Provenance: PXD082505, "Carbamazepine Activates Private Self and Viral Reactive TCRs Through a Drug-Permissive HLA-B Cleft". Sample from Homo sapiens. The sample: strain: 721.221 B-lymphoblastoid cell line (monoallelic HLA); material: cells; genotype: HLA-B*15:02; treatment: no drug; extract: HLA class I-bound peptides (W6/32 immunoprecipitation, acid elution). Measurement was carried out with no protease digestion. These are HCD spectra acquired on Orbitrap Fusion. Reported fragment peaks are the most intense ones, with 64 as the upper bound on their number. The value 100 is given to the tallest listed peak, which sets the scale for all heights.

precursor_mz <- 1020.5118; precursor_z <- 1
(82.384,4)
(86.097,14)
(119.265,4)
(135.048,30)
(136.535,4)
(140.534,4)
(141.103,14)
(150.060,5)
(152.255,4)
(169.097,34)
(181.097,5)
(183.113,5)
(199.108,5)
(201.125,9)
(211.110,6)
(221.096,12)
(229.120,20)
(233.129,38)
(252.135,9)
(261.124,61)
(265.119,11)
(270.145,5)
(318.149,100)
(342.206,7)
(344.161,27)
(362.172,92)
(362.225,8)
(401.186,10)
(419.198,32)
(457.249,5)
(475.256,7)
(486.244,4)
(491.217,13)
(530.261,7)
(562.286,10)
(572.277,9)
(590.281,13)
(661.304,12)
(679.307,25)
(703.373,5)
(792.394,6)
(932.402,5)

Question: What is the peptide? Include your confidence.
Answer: {"EVIPYTPAM": "99%"}

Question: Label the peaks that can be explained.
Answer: 150.060: y1, 221.096: y2, 318.149: y3, 419.198: y4, 679.307: y6, 792.394: y7, 229.120: b2, 342.206: b3, 703.373: b6, 401.186: y4-H2O, 661.304: y6-H2O, 201.125: a2, 252.135: TPA-H2O internal, 270.145: TPA internal, 344.161: PYT-H2O internal, 362.172: PYT internal, 475.256: IPYT internal, 530.261: PYTPA internal, 86.097: imm L/I